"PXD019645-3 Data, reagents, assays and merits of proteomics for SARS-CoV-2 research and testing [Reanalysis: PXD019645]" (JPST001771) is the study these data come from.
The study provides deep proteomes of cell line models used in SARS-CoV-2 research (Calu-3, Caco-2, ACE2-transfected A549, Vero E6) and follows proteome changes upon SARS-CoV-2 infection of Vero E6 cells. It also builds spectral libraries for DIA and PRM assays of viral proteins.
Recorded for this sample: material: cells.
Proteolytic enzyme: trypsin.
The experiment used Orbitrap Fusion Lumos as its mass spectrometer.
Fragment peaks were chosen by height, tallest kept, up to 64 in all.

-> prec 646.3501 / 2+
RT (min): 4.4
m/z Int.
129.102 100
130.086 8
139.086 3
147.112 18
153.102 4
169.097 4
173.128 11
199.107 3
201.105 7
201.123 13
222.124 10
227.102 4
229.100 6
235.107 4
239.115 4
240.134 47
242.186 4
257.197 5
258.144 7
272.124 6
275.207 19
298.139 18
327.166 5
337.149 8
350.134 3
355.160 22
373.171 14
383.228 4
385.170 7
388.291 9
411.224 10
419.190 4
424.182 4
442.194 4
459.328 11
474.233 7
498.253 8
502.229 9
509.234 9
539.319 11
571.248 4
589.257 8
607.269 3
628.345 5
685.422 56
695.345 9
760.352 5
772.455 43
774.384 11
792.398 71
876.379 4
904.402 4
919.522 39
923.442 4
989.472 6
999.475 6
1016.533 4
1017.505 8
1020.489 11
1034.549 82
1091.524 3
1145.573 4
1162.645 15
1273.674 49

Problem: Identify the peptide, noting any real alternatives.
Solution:
#1 EKDFSPEALKK	99%

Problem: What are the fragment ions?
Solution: 129.102 [y1-H2O] | 1034.549 [y9] | 685.422 [y6] | 240.134 [b2-H2O] | 772.455 [y7] | 919.522 [y8] | 355.160 [b3-H2O] | 275.207 [y2] | 147.112 [y1] | 298.139 [internal PEA] | 1162.645 [y10] | 373.171 [b3] | 459.328 [y4] | 539.319 [internal PEALK] | 411.224 [internal PEAL] | 388.291 [y3] | 502.229 [b4-H2O] | 589.257 [b5-H2O] | 130.086 [y1-NH3] | 385.170 [internal SPEA] | 258.144 [b2] | 999.475 [b9-H2O] | 257.197 [y2-H2O] | 1016.533 [y9-H2O] | 227.102 [internal PE] | 904.402 [b8] | 235.107 [internal FS] | 242.186 [internal LK] | 1145.573 [b10] | 350.134 [internal DFS] | 607.269 [b5] | 199.107 [internal PE-CO]

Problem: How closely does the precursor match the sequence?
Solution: A theoretical m/z of 646.3483 puts the error at +2.8 ppm.

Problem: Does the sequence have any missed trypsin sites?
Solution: 2 (after K2 and K10).

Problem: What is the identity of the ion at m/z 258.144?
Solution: It is b2 at m/z 258.144: the first 2 residues (EK), charge 1+.